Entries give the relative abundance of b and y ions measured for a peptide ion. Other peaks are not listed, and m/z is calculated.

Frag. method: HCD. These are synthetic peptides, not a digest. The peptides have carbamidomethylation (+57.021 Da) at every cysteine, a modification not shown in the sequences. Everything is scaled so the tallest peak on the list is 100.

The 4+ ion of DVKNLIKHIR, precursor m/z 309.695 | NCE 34
144.605,1 <y(2) 2+>
172.102,1 <b(3) 2+>
175.119,55 <y(1)>
213.135,51 <y(3) 2+>
215.103,3 <b(2)>
222.818,1 <y(5) 3+>
260.513,2 <y(6) 3+>
271.173,6 <b(7) 3+>
277.182,21 <y(4) 2+>
288.203,60 <y(2)>
298.527,1 <y(7) 3+>
333.724,20 <y(5) 2+>
341.226,7 <y(8) 3+>
343.198,4 <b(3)>
374.249,1 <y(9) 3+>
390.266,9 <y(6) 2+>
425.262,100 <y(3)>
447.288,11 <y(7) 2+>
457.241,8 <b(4)>
511.335,4 <y(8) 2+>
553.357,43 <y(4)>
570.325,1 <b(5)>
666.441,15 <y(5)>
779.525,3 <y(6)>
893.568,2 <y(7)>

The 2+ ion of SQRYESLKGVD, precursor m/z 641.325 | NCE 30
134.045,4 <y(1)>
233.113,7 <y(2)>
372.199,7 <b(3)>
418.230,27 <y(4)>
496.762,16 <b(8) 2+>
525.272,85 <b(9) 2+>
535.262,7 <b(4)>
574.807,69 <b(10) 2+>
664.305,18 <b(5)>
751.337,20 <b(6)>
864.421,100 <b(7)>
992.516,29 <b(8)>
1049.537,9 <b(9)>

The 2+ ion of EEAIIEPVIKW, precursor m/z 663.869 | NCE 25
205.097,11 <y(1)>
259.092,20 <b(2)>
321.702,1 <y(5) 2+>
330.130,36 <b(3)>
333.192,35 <y(2)>
442.766,2 <y(7) 2+>
443.214,22 <b(4)>
446.276,7 <y(3)>
499.308,3 <y(8) 2+>
534.826,1 <y(9) 2+>
556.298,8 <b(5)>
642.397,53 <y(5)>
685.340,8 <b(6)>
771.440,46 <y(6)>
881.461,7 <b(8)>
884.524,100 <y(7)>
994.546,10 <b(9)>
997.608,22 <y(8)>
1068.645,28 <y(9)>
1122.641,1 <b(10)>

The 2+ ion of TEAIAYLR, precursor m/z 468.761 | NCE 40
175.119,67 <y(1)>
231.098,88 <b(2)>
288.203,12 <y(2)>
302.135,24 <b(3)>
451.266,20 <y(3)>
522.303,72 <y(4)>
635.388,39 <y(5)>
706.425,100 <y(6)>
835.467,9 <y(7)>

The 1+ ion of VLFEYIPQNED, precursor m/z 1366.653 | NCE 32
213.160,4 <b(2)>
360.228,4 <b(3)>
377.130,9 <y(3)>
489.271,11 <b(4)>
505.189,5 <y(4)>
602.242,100 <y(5)>
652.334,15 <b(5)>
715.326,8 <y(6)>

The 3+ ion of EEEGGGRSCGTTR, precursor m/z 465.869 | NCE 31
175.119,3 <y(1)>
259.092,6 <b(2)>
276.167,2 <y(2)>
419.203,3 <y(7) 2+>
434.236,10 <y(4)>
447.714,18 <y(8) 2+>
476.225,36 <y(9) 2+>
504.736,100 <y(10) 2+>
569.257,75 <y(11) 2+>
594.266,6 <y(5)>
633.778,8 <y(12) 2+>
681.298,4 <y(6)>

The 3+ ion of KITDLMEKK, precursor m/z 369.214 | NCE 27
138.108,7 <y(2) 2+>
147.113,86 <y(1)>
242.186,29 <b(2)>
268.149,21 <y(4) 2+>
275.208,79 <y(2)>
324.691,48 <y(5) 2+>
404.250,59 <y(3)>
432.728,43 <y(7) 2+>
458.261,87 <b(4)>
480.265,14 <b(8) 2+>
489.270,51 <y(8) 2+>
535.291,100 <y(4)>
571.345,41 <b(5)>
648.375,24 <y(5)>
763.402,38 <y(6)>
864.450,30 <y(7)>

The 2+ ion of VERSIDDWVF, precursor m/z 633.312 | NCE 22
166.086,26 <y(1)>
229.118,1 <b(2)>
265.155,19 <y(2)>
385.219,1 <b(3)>
408.198,1 <b(7) 2+>
451.234,1 <y(3)>
472.251,1 <b(4)>
501.238,53 <b(8) 2+>
550.772,46 <b(9) 2+>
585.336,3 <b(5)>
700.362,5 <b(6)>
815.389,16 <b(7)>
1001.469,100 <b(8)>
1037.505,1 <y(8)>
1100.537,38 <b(9)>

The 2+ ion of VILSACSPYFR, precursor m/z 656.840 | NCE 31
175.119,13 <y(1)>
213.160,59 <b(2)>
322.187,2 <y(2)>
326.244,7 <b(3)>
413.276,2 <b(4)>
415.187,3 <y(6) 2+>
450.705,1 <y(7) 2+>
484.313,1 <b(5)>
550.763,3 <y(9) 2+>
582.303,21 <y(4)>
644.344,1 <b(6)>
669.336,26 <y(5)>
829.366,40 <y(6)>
900.403,39 <y(7)>
987.435,100 <y(8)>
1100.519,89 <y(9)>
1213.603,3 <y(10)>